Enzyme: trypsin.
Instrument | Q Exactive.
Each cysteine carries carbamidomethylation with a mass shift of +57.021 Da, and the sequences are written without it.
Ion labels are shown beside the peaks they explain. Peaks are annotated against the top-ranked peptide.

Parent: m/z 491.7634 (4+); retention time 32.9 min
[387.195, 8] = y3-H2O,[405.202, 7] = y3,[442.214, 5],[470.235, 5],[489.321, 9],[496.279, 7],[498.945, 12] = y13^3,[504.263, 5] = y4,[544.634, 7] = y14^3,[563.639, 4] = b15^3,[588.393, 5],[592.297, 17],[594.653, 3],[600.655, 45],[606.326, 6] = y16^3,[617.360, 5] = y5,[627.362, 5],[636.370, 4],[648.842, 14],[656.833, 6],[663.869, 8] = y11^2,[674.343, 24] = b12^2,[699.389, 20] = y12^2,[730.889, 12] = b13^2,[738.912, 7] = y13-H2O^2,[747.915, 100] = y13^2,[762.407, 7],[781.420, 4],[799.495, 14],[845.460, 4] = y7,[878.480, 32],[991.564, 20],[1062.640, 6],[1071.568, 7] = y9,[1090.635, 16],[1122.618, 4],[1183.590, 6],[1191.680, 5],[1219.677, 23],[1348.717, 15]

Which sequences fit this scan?
FQGHPAVRPELDLVEEK (almost certain)

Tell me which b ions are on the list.
b12, b13 and b15.

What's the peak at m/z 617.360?
The ion observed at m/z 617.360 is y5. It represents the last 5 residues (LVEEK), charge 1+.

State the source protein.
At1g80930/F23A5_23 (At1g80930, Q9SAG7), residues 547 to 563; number of other genes with the same peptide: 2.